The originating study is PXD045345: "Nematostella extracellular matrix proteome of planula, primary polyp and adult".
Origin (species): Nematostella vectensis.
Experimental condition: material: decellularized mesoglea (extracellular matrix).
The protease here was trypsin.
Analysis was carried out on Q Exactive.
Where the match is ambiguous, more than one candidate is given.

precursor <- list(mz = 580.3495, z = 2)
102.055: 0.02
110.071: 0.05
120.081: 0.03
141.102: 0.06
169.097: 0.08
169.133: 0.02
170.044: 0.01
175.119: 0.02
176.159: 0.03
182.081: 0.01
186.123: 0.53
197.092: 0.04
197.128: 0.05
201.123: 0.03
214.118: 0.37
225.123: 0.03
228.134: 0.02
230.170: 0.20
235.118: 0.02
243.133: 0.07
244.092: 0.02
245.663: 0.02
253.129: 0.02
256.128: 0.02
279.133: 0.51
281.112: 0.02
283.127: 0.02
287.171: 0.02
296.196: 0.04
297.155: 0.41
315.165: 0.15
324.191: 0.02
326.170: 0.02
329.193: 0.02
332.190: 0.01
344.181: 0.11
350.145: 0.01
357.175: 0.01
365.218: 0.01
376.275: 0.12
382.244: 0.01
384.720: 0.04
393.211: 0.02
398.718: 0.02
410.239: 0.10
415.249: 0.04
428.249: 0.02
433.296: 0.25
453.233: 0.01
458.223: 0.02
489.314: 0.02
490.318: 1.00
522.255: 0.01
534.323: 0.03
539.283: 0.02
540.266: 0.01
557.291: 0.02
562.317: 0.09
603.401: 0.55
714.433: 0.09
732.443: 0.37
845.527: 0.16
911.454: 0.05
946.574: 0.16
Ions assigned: 376.275 = y1 +K[TMT6plex], 433.296 = y2 +G, 490.318 = y3 +G, 603.401 = y4 +L, 732.443 = y5 +E, 845.527 = y6 +L, 946.574 = y7 +T, 214.118 = b2 +NV, 315.165 = b3 +T, 428.249 = b4 +L, 557.291 = b5 +E, 714.433 = y5-H2O, 197.092 = b2-NH3, 297.155 = b3-H2O, 410.239 = b4-H2O, 539.283 = b5-H2O, 540.266 = b5-NH3, 186.123 = a2, 287.171 = a3, 201.123 = VT internal, 225.123 = LE-H2O internal, 228.134 = LGG internal, 243.133 = LE internal, 326.170 = TLE-H2O internal, 344.181 = TLE internal, 357.175 = ELGG internal, 102.055 = imm(E), 230.170 = whole tag
Ranked matches:
#1 NVTLELGGK[TMT6plex], 0.99
Mods: a TMT 6/10/11-plex tag on K9; Chemical formula: C48[13C]4H91N12[15N]O16; Error: +2.9 ppm; Share of listed intensity explained: 77%; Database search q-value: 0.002; From protein: Aldehyde dehydrogenase domain-containing protein (NEMVEDRAFT_v1g179476, A7RLS5); Location: 287-295; Order not fixed by the main ion series: N1-V2